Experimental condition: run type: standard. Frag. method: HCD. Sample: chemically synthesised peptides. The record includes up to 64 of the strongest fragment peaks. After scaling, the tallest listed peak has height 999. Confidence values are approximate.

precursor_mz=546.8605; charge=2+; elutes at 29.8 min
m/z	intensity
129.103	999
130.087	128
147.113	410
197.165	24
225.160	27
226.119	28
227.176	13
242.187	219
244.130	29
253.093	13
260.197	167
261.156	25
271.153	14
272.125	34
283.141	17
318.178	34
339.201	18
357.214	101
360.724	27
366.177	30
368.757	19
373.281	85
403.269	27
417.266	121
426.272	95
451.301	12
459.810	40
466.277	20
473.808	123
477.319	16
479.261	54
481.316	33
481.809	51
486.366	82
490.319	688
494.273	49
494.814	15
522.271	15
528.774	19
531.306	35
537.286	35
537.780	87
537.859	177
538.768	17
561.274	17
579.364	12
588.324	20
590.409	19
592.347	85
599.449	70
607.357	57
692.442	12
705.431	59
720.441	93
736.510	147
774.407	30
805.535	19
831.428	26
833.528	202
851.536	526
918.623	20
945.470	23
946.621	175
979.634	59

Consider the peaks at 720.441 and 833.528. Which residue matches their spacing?
The peaks are 113.087 apart, matching leucine or isoleucine (L/I) with residue mass 113.084.

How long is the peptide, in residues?
9 residues long.

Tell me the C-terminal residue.
Lysine, written K.

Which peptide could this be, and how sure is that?
IKDHLLLIK - 0.99

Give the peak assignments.
  129.103 y1-18
  130.087 y1-17
  147.113 y1
  225.160 b2-17
  227.176 int. LL
  242.187 b2
  244.130 int. KD
  253.093 int. DH
  260.197 y2
  339.201 b3-18
  357.214 b3
  360.724 b6(2+)
  366.177 int. DHL
  368.757 y6(2+)
  373.281 y3
  417.266 b7(2+)
  426.272 y7(2+)
  466.277 a4
  473.808 b8(2+)
  477.319 int. HLLL
  479.261 int. DHLL
  481.316 y8-18(2+)
  481.809 y8-17(2+)
  486.366 y4
  490.319 y8(2+)
  494.273 b4
  537.859 prec-18(2+)
  579.364 a5
  599.449 y5
  607.357 b5
  692.442 a6
  720.441 b6
  736.510 y6
  805.535 a7
  833.528 b7
  851.536 y7
  979.634 y8

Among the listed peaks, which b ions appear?
b2, b3, b4, b5, b6, b7 and b8.

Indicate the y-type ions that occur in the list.
y1, y2, y3, y4, y5, y6, y7 and y8.

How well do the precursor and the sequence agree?
m/z (calc) = 546.8606; error = -0.2 ppm.